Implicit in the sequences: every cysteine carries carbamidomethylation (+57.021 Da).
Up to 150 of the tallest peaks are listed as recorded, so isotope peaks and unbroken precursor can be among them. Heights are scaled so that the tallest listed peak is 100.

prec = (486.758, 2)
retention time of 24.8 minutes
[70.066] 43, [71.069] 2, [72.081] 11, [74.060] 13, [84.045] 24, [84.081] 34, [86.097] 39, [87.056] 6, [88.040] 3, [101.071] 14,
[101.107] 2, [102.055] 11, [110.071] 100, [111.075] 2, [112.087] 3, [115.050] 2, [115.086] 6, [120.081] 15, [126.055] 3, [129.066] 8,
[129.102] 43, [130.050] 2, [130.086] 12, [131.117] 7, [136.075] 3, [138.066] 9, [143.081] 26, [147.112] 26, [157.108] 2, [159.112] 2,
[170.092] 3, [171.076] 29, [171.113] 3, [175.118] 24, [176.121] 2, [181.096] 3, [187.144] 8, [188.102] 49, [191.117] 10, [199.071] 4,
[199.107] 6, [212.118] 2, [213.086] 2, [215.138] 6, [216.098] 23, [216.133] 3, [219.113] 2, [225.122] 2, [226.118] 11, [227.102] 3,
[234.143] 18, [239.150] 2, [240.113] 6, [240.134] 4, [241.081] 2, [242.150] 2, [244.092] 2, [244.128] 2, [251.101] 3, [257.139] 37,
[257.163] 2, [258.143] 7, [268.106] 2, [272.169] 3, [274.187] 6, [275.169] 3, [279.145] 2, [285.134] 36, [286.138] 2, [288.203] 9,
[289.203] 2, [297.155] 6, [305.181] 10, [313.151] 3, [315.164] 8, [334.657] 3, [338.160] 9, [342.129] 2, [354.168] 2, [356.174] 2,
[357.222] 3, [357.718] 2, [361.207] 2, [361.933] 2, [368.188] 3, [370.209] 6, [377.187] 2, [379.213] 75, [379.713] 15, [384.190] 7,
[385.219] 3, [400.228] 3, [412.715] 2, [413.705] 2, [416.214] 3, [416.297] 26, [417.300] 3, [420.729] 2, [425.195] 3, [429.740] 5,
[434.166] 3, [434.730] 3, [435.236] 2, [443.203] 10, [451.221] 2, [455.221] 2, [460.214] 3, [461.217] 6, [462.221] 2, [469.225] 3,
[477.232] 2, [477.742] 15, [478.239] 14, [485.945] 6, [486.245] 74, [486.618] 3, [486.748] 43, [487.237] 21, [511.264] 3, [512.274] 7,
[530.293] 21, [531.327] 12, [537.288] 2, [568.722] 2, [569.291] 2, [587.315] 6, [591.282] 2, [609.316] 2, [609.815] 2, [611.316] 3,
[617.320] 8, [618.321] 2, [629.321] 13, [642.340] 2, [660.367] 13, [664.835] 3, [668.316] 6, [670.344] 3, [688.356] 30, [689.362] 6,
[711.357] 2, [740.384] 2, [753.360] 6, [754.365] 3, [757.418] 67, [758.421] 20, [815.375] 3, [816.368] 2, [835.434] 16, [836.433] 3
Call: NTPEDLRK, 99%
Chemical formula: C40H69N13O15 | Monoisotopic mass: 971.5036 Da | Share of listed intensity explained: 39% | From protein: Homeobox protein cut-like 1 (Cux1, P53564)
Fragment ions:
- 70.066: immonium P
- 71.069: immonium P M+1
- 74.060: immonium T
- 84.045: immonium E-H2O
- 84.081: immonium K-NH3
- 86.097: immonium L/I
- 87.056: a1
- 88.040: immonium D
- 101.107: immonium K
- 102.055: immonium E
- 112.087: immonium R-NH3
- 129.102: y1-H2O
- 130.086: y1-NH3
- 147.112: y1
- 188.102: a2
- 199.071: b2-NH3
- 216.098: b2
- 257.163: y4-H2O++
- 313.151: b3
- 342.129: int(PED)
- 370.209: y6-H2O++
- 379.213: y6++
- 379.713: y6++ M+1
- 385.219: int(DLR)
- 413.705: b7++
- 416.297: y3
- 417.300: y3 M+1
- 420.729: y7-H2O++
- 429.740: y7++
- 531.327: y4
- 611.316: int(PEDLR)
- 660.367: y5
- 757.418: y6
- 758.421: y6 M+1

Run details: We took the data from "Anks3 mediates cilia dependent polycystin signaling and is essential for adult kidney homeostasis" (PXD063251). The analysed material came from Mus musculus. Recorded for this sample: strain: Pkd1 flox/flox; Pax8rtTA; TetOCre; material: primary kidney cell culture; extract: anti-Anks3 immunoprecipitate, 75 kDa gel band. For digestion, trypsin was used. MS instrument: Q Exactive Plus.